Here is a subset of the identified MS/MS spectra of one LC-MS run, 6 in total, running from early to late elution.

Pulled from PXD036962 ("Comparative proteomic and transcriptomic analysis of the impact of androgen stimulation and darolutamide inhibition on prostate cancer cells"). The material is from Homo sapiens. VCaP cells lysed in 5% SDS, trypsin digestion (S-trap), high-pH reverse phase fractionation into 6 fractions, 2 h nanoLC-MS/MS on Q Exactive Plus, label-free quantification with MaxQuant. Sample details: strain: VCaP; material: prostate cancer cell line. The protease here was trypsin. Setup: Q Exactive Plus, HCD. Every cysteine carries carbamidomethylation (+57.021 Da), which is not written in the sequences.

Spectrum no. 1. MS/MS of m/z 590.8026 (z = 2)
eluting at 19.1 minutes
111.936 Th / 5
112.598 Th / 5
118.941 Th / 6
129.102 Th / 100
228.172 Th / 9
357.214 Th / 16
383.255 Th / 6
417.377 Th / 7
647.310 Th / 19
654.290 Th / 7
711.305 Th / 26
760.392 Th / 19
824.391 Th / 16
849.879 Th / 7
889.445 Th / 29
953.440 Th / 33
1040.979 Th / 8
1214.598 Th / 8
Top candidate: VKEIGSTM[+15.9949]SGR
ID confidence: 90%
Also possible: none found
Modifications: oxidation on M8; Matched intensity: 54%; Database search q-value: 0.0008; Stretches of unproven order: V1-K2, S6-R11
Marked peaks:
111.936 Th / 5 ?
112.598 Th / 5 ?
118.941 Th / 6 ?
129.102 Th / 100 ?
228.172 Th / 9 b2
357.214 Th / 16 b3
383.255 Th / 6 ?
417.377 Th / 7 ?
647.310 Th / 19 y7-CH4SO
654.290 Th / 7 y6
711.305 Th / 26 y7
760.392 Th / 19 y8-CH4SO
824.391 Th / 16 y8
849.879 Th / 7 ?
889.445 Th / 29 y9-CH4SO
953.440 Th / 33 y9
1040.979 Th / 8 ?
1214.598 Th / 8 ?

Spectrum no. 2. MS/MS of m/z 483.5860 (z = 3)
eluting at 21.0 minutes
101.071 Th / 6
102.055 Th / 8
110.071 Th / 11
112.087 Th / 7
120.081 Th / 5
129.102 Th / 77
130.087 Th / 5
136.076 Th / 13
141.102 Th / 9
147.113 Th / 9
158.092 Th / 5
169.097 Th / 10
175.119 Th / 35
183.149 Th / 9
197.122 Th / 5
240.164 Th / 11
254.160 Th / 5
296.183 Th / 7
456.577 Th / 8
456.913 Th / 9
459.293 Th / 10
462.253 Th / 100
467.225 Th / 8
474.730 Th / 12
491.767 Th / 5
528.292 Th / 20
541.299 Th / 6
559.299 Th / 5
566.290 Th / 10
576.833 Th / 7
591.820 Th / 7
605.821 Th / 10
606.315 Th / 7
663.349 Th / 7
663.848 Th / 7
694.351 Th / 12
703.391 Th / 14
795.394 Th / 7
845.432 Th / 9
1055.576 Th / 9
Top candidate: RRPPM[+15.9949]TQVYER
ID confidence: 99%
Also possible: none found
Modifications: oxidation on M5; Matched intensity: 44%; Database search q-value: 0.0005; Stretches of unproven order: R1-P4, Y9-E10
Marked peaks:
101.071 Th / 6 Imm-Q
102.055 Th / 8 Imm-E
110.071 Th / 11 ?
112.087 Th / 7 Imm-R-NH3
120.081 Th / 5 ?
129.102 Th / 77 ?
130.087 Th / 5 ?
136.076 Th / 13 Imm-Y
141.102 Th / 9 ?
147.113 Th / 9 ?
158.092 Th / 5 y1-NH3
169.097 Th / 10 ?
175.119 Th / 35 y1
183.149 Th / 9 ?
197.122 Th / 5 b3-NH3²⁺
240.164 Th / 11 ?
254.160 Th / 5 b4²⁺
296.183 Th / 7 b2-NH3
456.577 Th / 8 ?
456.913 Th / 9 ?
459.293 Th / 10 ?
462.253 Th / 100 precursor-CH4SO³⁺
467.225 Th / 8 y3
474.730 Th / 12 ?
491.767 Th / 5 b8²⁺
528.292 Th / 20 ?
541.299 Th / 6 ?
559.299 Th / 5 ?
566.290 Th / 10 y4
576.833 Th / 7 ?
591.820 Th / 7 ?
605.821 Th / 10 ?
606.315 Th / 7 ?
663.349 Th / 7 ?
663.848 Th / 7 ?
694.351 Th / 12 y5
703.391 Th / 14 ?
795.394 Th / 7 y6
845.432 Th / 9 ?
1055.576 Th / 9 ?

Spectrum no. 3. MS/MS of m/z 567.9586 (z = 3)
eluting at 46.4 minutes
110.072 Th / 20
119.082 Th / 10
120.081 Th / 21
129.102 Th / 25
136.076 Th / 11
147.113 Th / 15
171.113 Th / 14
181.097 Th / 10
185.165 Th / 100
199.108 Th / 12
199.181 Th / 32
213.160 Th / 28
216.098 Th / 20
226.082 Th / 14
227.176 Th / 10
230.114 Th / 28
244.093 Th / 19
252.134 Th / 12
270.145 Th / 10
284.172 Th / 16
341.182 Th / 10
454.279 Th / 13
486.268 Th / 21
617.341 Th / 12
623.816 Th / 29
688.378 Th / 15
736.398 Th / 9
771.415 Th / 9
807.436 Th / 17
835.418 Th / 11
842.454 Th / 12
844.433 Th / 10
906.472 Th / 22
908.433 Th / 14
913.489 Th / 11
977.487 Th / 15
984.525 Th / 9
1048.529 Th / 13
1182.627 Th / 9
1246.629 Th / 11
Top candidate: VINEPTAAAM[+15.9949]AYGLHK
ID confidence: 99%
Also possible: none found
Modifications: oxidation on M10; Matched intensity: 72%; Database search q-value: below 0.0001; Stretches of unproven order: V1-I2, N3-E4, P5-T6, G13-L14
Marked peaks:
110.072 Th / 20 Imm-H
119.082 Th / 10 ?
120.081 Th / 21 ?
129.102 Th / 25 y1-H2O
136.076 Th / 11 Imm-Y
147.113 Th / 15 y1
171.113 Th / 14 GL internal
181.097 Th / 10 PT-H2O internal
185.165 Th / 100 a2
199.108 Th / 12 PT internal
199.181 Th / 32 ?
213.160 Th / 28 b2
216.098 Th / 20 NE-CO internal
226.082 Th / 14 NE-H2O internal
227.176 Th / 10 ?
230.114 Th / 28 ?
244.093 Th / 19 NE internal
252.134 Th / 12 PTA-H2O internal
270.145 Th / 10 PTA internal
284.172 Th / 16 y2
341.182 Th / 10 PTAA internal
454.279 Th / 13 y4
486.268 Th / 21 ?
617.341 Th / 12 y5
623.816 Th / 29 y12²⁺
688.378 Th / 15 y6
736.398 Th / 9 ?
771.415 Th / 9 y7-CH4SO
807.436 Th / 17 ?
835.418 Th / 11 y7
842.454 Th / 12 y8-CH4SO
844.433 Th / 10 ?
906.472 Th / 22 ?
908.433 Th / 14 ?
913.489 Th / 11 y9-CH4SO
977.487 Th / 15 y9
984.525 Th / 9 y10-CH4SO
1048.529 Th / 13 y10
1182.627 Th / 9 y12-CH4SO
1246.629 Th / 11 y12

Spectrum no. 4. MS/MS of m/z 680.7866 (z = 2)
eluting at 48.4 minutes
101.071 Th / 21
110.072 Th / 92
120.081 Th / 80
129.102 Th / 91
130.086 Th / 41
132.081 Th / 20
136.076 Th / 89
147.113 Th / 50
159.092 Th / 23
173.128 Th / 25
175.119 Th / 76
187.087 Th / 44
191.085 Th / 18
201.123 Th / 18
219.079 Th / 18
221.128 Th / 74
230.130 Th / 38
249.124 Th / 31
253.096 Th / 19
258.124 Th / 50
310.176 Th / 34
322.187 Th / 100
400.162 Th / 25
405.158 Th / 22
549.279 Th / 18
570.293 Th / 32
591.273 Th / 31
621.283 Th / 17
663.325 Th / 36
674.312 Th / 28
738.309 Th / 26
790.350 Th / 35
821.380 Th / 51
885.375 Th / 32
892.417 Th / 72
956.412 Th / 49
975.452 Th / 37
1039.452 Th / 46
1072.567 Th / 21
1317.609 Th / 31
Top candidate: AWM[+15.9949]AFM[+15.9949]SEAER
ID confidence: 99%
Also possible: none found
Modifications: oxidation on M3 and oxidation on M6; Matched intensity: 38%; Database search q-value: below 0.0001; Stretches of unproven order: A1-W2, S7-E10
Marked peaks:
101.071 Th / 21 ?
110.072 Th / 92 ?
120.081 Th / 80 Imm-F
129.102 Th / 91 ?
130.086 Th / 41 ?
132.081 Th / 20 ?
136.076 Th / 89 ?
147.113 Th / 50 ?
159.092 Th / 23 Imm-W
173.128 Th / 25 ?
175.119 Th / 76 y1
187.087 Th / 44 ?
191.085 Th / 18 ?
201.123 Th / 18 ?
219.079 Th / 18 ?
221.128 Th / 74 ?
230.130 Th / 38 a2
249.124 Th / 31 ?
253.096 Th / 19 ?
258.124 Th / 50 b2
310.176 Th / 34 ?
322.187 Th / 100 ?
400.162 Th / 25 ?
405.158 Th / 22 b3
549.279 Th / 18 ?
570.293 Th / 32 ?
591.273 Th / 31 y5
621.283 Th / 17 ?
663.325 Th / 36 ?
674.312 Th / 28 y6-CH4SO
738.309 Th / 26 y6
790.350 Th / 35 ?
821.380 Th / 51 y7-CH4SO
885.375 Th / 32 y7
892.417 Th / 72 y8-CH4SO
956.412 Th / 49 y8
975.452 Th / 37 ?
1039.452 Th / 46 y9-CH4SO
1072.567 Th / 21 ?
1317.609 Th / 31 ?

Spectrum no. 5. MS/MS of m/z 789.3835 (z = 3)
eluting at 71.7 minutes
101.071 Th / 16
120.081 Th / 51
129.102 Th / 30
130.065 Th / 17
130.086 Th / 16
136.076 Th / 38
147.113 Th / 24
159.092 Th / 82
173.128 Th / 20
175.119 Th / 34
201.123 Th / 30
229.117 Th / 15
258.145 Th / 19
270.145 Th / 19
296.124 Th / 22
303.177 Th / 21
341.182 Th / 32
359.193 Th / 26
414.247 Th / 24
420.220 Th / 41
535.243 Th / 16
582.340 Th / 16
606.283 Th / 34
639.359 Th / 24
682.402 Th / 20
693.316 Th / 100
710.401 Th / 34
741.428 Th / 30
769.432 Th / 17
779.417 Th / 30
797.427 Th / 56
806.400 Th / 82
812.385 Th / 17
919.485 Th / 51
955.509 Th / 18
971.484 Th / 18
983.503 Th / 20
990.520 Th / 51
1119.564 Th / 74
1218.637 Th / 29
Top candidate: RGSLPAGASWQNTDLFEM[+15.9949]IEK
ID confidence: 90%
Also possible: none found
Modifications: oxidation on M18; Matched intensity: 39%; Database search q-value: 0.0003; Stretches of unproven order: R1-L4, P5-A6, Q11-L15, F16-E20
Marked peaks:
101.071 Th / 16 Imm-Q
120.081 Th / 51 Imm-F
129.102 Th / 30 y1-H2O
130.065 Th / 17 ?
130.086 Th / 16 y1-NH3
136.076 Th / 38 ?
147.113 Th / 24 y1
159.092 Th / 82 Imm-W
173.128 Th / 20 ?
175.119 Th / 34 ?
201.123 Th / 30 ?
229.117 Th / 15 ?
258.145 Th / 19 y2-H2O
270.145 Th / 19 ?
296.124 Th / 22 ?
303.177 Th / 21 ?
341.182 Th / 32 ?
359.193 Th / 26 ?
414.247 Th / 24 b4
420.220 Th / 41 ?
535.243 Th / 16 ?
582.340 Th / 16 b6
606.283 Th / 34 ?
639.359 Th / 24 b7
682.402 Th / 20 a8
693.316 Th / 100 ?
710.401 Th / 34 b8
741.428 Th / 30 ?
769.432 Th / 17 a9
779.417 Th / 30 b9-H2O
797.427 Th / 56 b9
806.400 Th / 82 ?
812.385 Th / 17 y6
919.485 Th / 51 ?
955.509 Th / 18 a10
971.484 Th / 18 ?
983.503 Th / 20 b10
990.520 Th / 51 ?
1119.564 Th / 74 ?
1218.637 Th / 29 ?

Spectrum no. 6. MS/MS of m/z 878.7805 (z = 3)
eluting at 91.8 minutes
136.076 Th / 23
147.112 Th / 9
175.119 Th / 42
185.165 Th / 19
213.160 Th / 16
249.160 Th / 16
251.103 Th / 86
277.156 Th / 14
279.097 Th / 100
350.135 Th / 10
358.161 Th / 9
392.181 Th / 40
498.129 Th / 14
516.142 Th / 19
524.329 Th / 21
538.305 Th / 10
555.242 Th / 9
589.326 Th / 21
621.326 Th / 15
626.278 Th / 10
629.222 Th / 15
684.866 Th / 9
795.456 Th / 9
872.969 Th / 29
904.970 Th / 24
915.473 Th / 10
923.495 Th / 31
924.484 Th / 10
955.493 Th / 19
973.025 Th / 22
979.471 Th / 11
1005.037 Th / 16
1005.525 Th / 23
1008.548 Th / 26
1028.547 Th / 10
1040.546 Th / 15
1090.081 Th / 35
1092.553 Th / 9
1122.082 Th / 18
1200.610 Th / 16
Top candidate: DYIYAVTPLLEDALM[+15.9949]DRDLVHR
ID confidence: 90%
Also possible: none found
Modifications: oxidation on M15; Matched intensity: 80%; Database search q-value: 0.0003; Stretches of unproven order: D1-Y2, P8-D12, A13-D16, R17-D18, L19-H21
Marked peaks:
136.076 Th / 23 Imm-Y
147.112 Th / 9 ?
175.119 Th / 42 y1
185.165 Th / 19 LV-CO internal
213.160 Th / 16 LV internal
249.160 Th / 16 YI-CO internal
251.103 Th / 86 a2
277.156 Th / 14 YI internal
279.097 Th / 100 b2
350.135 Th / 10 ?
358.161 Th / 9 LED internal
392.181 Th / 40 b3
498.129 Th / 14 ?
516.142 Th / 19 ?
524.329 Th / 21 y4
538.305 Th / 10 ?
555.242 Th / 9 b4
589.326 Th / 21 y10-CH4SO²⁺
621.326 Th / 15 y10²⁺
626.278 Th / 10 b5
629.222 Th / 15 ?
684.866 Th / 9 ?
795.456 Th / 9 y6
872.969 Th / 29 y15-CH4SO²⁺
904.970 Th / 24 y15²⁺
915.473 Th / 10 ?
923.495 Th / 31 y16-CH4SO²⁺
924.484 Th / 10 ?
955.493 Th / 19 y16²⁺
973.025 Th / 22 y17-CH4SO²⁺
979.471 Th / 11 ?
1005.037 Th / 16 y17²⁺
1005.525 Th / 23 ?
1008.548 Th / 26 y18-CH4SO²⁺
1028.547 Th / 10 ?
1040.546 Th / 15 y18²⁺
1090.081 Th / 35 y19-CH4SO²⁺
1092.553 Th / 9 ?
1122.082 Th / 18 y19²⁺
1200.610 Th / 16 ?